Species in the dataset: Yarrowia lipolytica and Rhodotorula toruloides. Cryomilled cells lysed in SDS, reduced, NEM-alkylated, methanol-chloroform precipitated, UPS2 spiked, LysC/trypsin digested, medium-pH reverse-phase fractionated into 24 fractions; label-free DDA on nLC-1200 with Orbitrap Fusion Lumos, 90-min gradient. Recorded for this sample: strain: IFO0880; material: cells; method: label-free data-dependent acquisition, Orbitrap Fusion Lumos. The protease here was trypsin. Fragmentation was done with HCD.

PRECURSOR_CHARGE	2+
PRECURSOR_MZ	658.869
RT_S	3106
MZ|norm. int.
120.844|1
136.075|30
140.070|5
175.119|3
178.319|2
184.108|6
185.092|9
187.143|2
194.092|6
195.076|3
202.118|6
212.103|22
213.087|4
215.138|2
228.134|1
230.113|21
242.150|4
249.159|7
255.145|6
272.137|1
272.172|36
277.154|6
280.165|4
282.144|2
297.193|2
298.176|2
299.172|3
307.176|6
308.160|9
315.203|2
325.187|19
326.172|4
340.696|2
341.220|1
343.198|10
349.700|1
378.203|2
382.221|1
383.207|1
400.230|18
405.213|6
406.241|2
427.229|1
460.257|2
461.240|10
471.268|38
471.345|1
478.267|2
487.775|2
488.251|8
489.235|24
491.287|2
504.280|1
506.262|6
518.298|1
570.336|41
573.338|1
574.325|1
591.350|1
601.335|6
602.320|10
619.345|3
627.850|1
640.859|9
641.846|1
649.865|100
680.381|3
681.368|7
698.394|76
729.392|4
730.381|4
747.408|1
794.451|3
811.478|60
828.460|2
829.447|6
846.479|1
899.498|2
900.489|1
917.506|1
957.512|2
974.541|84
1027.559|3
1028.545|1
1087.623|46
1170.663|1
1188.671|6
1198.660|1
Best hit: QTIYLQVAQPR [99%]
Mods: none; Molecular formula: C59H97N17O17; Intensity explained: 89%; Cleavages seen: 10 of 10; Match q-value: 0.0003; Precursor neutral mass: 1315.723 Da; Order not shown by the fragments: none
What each peak is: 175.12 [y1] | 272.17 [y2] | 400.23 [y3] | 471.27 [y4] | 570.34 [y5] | 698.39 [y6] | 349.70 [y6²⁺] | 811.48 [y7] | 406.24 [y7²⁺] | 974.54 [y8] | 487.78 [y8²⁺] | 1087.62 [y9] | 1188.67 [y10] | 230.11 [b2] | 343.20 [b3] | 506.26 [b4] | 619.35 [b5] | 747.41 [b6] | 846.48 [b7] | 917.51 [b8] | 255.15 [y2-NH3] | 382.22 [y3-H2O] | 383.21 [y3-NH3] | 277.15 [y5-NH3²⁺] | 681.37 [y6-NH3] | 794.45 [y7-NH3] | 957.51 [y8-NH3] | 1170.66 [y10-H2O] | 212.10 [b2-H2O] | 213.09 [b2-NH3] | 325.19 [b3-H2O] | 326.17 [b3-NH3] | 488.25 [b4-H2O] | 489.24 [b4-NH3] | 601.34 [b5-H2O] | 602.32 [b5-NH3] | 729.39 [b6-H2O] | 730.38 [b6-NH3] | 828.46 [b7-H2O] | 829.45 [b7-NH3] | 899.50 [b8-H2O] | 900.49 [b8-NH3] | 1027.56 [b9-H2O] | 1028.55 [b9-NH3] | 202.12 [a2] | 315.20 [a3] | 478.27 [a4] | 591.35 [a5] | 649.87 [precursor-H2O²⁺] | 187.14 [int(TI-CO)] | 215.14 [int(TI)] | 228.13 [int(QV)] | 242.15 [int(LQ)] | 299.17 [int(QVA)] | 341.22 [int(LQV)] | 378.20 [int(TIY)] | 405.21 [int(YLQ)] | 427.23 [int(QVAQ)] | 491.29 [int(TIYL)] | 504.28 [int(YLQV)] | 518.30 [int(IYLQ)] | 136.08 [imm Y]